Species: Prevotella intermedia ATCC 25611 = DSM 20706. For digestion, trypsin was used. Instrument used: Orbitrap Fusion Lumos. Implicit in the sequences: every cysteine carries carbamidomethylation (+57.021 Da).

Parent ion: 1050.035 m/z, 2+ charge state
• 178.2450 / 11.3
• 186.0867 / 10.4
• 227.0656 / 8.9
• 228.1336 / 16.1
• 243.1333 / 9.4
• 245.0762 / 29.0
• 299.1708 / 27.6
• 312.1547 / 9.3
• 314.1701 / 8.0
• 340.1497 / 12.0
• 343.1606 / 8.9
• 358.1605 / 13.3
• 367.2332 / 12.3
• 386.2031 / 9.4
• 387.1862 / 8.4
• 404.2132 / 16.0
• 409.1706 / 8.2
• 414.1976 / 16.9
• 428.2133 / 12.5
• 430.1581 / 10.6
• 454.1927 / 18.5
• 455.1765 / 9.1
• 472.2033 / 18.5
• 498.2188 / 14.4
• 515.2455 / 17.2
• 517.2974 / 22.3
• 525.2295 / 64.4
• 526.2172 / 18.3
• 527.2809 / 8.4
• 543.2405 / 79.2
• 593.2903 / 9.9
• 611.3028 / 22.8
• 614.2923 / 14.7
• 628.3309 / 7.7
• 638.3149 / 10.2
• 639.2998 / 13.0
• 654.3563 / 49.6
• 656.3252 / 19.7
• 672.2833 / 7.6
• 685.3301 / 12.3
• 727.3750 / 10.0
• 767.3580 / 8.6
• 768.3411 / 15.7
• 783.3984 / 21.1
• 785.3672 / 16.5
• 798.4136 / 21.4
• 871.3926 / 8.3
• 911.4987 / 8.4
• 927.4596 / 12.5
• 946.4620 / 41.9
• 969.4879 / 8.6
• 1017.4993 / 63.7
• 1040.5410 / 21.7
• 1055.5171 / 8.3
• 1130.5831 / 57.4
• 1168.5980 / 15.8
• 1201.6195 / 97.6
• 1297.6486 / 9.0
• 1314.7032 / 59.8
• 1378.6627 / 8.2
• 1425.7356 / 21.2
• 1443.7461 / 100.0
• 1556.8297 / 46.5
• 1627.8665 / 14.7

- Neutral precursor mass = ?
  That works out to 2098.055 Da: (m/z − 1.00728) × 2.

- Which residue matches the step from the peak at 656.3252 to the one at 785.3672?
  Gap 129.0420: glutamate (E), residue mass 129.0426.

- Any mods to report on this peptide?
  No reportable modification.

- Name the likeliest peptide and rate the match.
  EDLNAIEIALAYEHLQEK, 0.99

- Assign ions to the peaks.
  404.2132: y3
517.2974: y4
654.3563: y5
783.3984: y6
946.4620: y7
1017.4993: y8
1130.5831: y9
1201.6195: y10
1314.7032: y11
1443.7461: y12
1556.8297: y13
1627.8665: y14
245.0762: b2
358.1605: b3
472.2033: b4
543.2405: b5
656.3252: b6
785.3672: b7
969.4879: b9
386.2031: y3-H2O
387.1862: y3-NH3
1425.7356: y12-H2O
227.0656: b2-H2O
340.1497: b3-H2O
454.1927: b4-H2O
455.1765: b4-NH3
525.2295: b5-H2O
526.2172: b5-NH3
638.3149: b6-H2O
639.2998: b6-NH3
767.3580: b7-H2O
768.3411: b7-NH3
515.2455: a5
628.3309: a6
186.0867: NA internal
228.1336: LN internal
243.1333: IE internal
299.1708: LNA internal
314.1701: AIE internal
343.1606: DLN internal
414.1976: DLNA internal
428.2133: NAIE internal

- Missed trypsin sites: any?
  Missed sites: 0.